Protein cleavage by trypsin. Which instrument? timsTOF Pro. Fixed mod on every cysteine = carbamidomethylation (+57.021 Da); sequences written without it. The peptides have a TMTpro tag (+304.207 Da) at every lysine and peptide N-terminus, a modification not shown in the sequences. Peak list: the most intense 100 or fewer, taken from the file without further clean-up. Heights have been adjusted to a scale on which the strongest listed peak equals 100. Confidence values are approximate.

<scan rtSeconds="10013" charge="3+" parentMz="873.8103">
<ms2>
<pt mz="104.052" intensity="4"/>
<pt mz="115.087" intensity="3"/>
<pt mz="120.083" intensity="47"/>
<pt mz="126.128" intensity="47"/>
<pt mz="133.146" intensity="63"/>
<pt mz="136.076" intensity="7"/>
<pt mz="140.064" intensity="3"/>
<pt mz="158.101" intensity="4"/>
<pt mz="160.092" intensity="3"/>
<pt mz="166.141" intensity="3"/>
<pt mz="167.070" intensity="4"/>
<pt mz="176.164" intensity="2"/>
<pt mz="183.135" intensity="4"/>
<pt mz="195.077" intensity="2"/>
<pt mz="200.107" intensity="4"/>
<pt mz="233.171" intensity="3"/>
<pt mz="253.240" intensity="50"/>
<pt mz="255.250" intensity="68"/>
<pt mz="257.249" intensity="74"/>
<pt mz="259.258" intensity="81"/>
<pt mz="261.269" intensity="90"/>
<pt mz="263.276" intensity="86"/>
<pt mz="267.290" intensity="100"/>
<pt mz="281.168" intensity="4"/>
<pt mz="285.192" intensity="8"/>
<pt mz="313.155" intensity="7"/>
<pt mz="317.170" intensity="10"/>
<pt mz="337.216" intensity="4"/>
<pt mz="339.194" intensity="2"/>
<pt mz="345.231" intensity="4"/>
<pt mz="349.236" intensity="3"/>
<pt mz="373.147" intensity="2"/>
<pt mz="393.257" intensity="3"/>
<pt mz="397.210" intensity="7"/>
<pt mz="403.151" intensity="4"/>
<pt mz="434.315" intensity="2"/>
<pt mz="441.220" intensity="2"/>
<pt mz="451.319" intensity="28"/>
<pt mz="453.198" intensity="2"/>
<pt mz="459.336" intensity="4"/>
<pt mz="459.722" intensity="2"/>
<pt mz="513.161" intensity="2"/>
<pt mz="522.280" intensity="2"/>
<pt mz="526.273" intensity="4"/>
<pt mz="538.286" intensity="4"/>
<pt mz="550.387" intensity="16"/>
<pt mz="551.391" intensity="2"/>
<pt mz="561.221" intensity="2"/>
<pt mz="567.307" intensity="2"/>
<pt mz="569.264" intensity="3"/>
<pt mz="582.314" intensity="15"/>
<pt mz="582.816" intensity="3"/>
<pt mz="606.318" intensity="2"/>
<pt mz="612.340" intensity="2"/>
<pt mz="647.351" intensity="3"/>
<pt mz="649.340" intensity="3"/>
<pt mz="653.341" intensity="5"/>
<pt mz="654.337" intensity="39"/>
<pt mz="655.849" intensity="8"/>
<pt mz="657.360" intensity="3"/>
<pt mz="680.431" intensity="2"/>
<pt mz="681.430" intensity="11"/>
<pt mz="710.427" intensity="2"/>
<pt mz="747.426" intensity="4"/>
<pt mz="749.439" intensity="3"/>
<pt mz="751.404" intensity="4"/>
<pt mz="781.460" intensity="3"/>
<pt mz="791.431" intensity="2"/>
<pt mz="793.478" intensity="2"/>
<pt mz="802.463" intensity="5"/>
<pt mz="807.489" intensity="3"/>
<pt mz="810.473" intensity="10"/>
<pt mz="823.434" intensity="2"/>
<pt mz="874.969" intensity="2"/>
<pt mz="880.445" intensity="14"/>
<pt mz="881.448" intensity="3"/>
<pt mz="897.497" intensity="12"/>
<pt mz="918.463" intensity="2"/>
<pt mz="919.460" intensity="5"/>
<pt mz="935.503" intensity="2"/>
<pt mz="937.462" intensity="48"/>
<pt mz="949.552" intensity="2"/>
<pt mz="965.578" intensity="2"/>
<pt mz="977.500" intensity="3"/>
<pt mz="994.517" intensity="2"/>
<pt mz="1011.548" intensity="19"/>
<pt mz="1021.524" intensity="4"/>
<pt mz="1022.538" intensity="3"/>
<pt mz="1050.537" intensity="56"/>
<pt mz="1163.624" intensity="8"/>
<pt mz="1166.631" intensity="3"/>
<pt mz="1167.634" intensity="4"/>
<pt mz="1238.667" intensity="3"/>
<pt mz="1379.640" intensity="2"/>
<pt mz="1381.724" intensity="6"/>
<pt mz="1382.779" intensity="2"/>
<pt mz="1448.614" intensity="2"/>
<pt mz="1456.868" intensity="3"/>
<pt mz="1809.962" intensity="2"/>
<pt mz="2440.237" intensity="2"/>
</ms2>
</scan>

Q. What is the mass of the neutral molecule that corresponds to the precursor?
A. 2618.409 Da, from (m/z − 1.00728) × 3.

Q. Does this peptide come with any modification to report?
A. Modifications to report: none.

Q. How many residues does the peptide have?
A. Length: 19 residues.

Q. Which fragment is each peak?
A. 451.32 is y1 +K, 550.39 is y2 +V, 681.43 is y3 +M, 810.47 is y4 +E, 897.50 is y5 +S, 1011.55 is y6 +N, 1167.63 is y8 +GV, 1238.67 is y9 +A, 654.34 is b3 +SFD, 751.40 is b4 +P, 880.45 is b5 +E, 937.46 is b6 +G, 1050.54 is b7 +L, 1163.62 is b8 +I, 1381.72 is b10 +FA, 1809.96 is b15, 994.52 is y6-17, 919.46 is b6-18, 397.21 is internal-PEGL, 657.36 is internal-PEGLIF, 104.05 is imm. M, 120.08 is imm. F, 126.13 is reporter, 133.15 is reporter, 551.39 is y2 iso1, 881.45 is b5 iso1

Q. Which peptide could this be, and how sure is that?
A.
1) SFDPEGLIFAAGVNSEMVK	90%

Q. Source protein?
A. WD repeat-containing protein 82 (Wdr82, A0A8C2MQP7), residues 154 to 172; it is shared, with other genes numbering 2.